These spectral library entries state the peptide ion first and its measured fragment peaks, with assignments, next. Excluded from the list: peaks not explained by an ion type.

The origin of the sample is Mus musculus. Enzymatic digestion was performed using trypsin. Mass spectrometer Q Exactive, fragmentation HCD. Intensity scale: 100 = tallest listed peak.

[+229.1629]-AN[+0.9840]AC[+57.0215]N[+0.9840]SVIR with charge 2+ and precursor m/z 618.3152
	(158.092,13) [y1-NH3]
	(175.119,60) [y1]
	(230.170,77) [intact tag]
	(271.176,18) [y2-NH3]
	(273.212,20) [a1]
	(301.207,11) [b1]
	(416.234,39) [b2]
	(474.303,100) [y4]
	(487.272,12) [b3]
	(571.320,7) [y5-H2O]
	(589.331,10) [y5]
	(647.297,8) [b4]
	(762.327,31) [b5]
	(820.398,12) [y7]
	(831.352,8) [b6-H2O]
	(849.362,16) [b6]
	(948.424,7) [b7]
Confidence: confident

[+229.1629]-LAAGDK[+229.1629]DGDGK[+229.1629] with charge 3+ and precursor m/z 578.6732
	(230.171,96) [intact tag]
	(315.260,12) [a1]
	(343.255,19) [b1]
	(376.276,4) [y1]
	(414.292,14) [b2]
	(433.298,47) [y2]
	(485.328,8) [b3]
	(539.320,21) [y6++]
	(556.816,100) [b7-NH3++]
	(565.335,15) [b7++]
	(605.347,25) [y4]
	(625.343,5) [y8++]
	(645.338,6) [GDK[+229.1629]D internal]
	(651.359,17) [b9++]
	(657.377,16) [b5]
	(660.861,5) [y9++]
	(696.378,8) [y10++]
	(720.373,4) [y5]
Confidence: confident

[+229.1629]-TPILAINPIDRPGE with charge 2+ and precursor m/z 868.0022
	(112.087,3) [R-NH3 immonium]
	(155.082,4) [PG internal]
	(183.149,21) [PI-CO internal]
	(211.144,14) [PI internal]
	(212.103,3) [NP internal]
	(230.170,100) [intact tag]
	(284.124,3) [y3-H2O]
	(302.135,12) [y3]
	(303.223,45) [a1]
	(324.229,6) [PIL internal]
	(325.188,3) [INP internal]
	(326.172,4) [PID internal]
	(331.218,63) [b1]
	(395.266,9) [PILA internal]
	(440.224,5) [y4-H2O]
	(441.209,9) [y4-NH3]
	(458.236,60) [y4]
	(482.272,3) [PIDR internal]
	(513.361,8) [a3]
	(541.355,15) [b3]
	(573.264,3) [y5]
	(626.444,4) [a4]
	(654.439,16) [b4]
	(717.437,3) [b11++]
	(725.477,19) [b5]
	(783.401,13) [y7]
	(838.560,7) [b6]
	(880.415,3) [y8-NH3]
	(897.444,9) [y8]
	(952.604,8) [b7]
	(1010.527,8) [y9]
	(1081.564,8) [y10]
	(1194.650,6) [y11]
	(1277.773,2) [b10]
	(1404.787,24) [y13]
Confidence: confident